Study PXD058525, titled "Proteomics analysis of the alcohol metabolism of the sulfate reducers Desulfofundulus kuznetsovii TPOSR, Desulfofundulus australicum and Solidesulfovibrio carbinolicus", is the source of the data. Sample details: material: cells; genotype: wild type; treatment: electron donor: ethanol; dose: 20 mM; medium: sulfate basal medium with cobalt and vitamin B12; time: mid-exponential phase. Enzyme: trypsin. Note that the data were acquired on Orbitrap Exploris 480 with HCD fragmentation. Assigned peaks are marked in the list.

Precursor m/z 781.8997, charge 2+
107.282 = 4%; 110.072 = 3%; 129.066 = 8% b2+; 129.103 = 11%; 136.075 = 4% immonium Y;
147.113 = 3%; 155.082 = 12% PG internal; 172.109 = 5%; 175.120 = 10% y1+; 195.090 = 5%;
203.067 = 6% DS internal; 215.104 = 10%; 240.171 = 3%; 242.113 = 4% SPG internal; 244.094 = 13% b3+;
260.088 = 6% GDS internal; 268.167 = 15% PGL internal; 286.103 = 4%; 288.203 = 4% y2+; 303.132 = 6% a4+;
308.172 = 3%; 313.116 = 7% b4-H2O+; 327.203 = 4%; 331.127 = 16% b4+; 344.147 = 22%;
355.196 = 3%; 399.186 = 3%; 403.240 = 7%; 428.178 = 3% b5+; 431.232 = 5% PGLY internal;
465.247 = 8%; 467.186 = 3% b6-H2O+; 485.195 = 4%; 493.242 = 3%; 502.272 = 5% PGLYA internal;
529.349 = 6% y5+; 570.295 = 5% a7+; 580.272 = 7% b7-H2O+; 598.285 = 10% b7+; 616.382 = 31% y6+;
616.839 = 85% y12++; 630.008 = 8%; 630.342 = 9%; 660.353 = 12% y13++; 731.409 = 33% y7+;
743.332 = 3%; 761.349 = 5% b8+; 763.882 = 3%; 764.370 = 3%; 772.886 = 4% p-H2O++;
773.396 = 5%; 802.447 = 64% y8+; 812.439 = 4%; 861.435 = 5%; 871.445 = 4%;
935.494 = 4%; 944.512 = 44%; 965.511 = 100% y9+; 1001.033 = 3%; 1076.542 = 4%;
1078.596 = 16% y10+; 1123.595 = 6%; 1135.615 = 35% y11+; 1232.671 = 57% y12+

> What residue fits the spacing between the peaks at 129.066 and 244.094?
The residue matching the gap of 115.028 is aspartate (D), residue mass 115.027.

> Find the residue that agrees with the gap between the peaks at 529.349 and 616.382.
The step is 87.033; serine (S) has residue mass 87.032 and matches it.

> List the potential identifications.
AGDSPGLYADSGAIIR [99%]

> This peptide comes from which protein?
UDP-glucose 4-epimerase (galE, A0A4P6HMU2, Solidesulfovibrio carbinolicus), residues 284 to 299.

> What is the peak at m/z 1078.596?
m/z 1078.596 is identified as y10+, representing the last 10 residues (LYADSGAIIR), charge 1+.

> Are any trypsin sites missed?
No site was missed.

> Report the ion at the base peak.
mz=965.511; ion=y9+; description=the last 9 residues (YADSGAIIR), charge 1+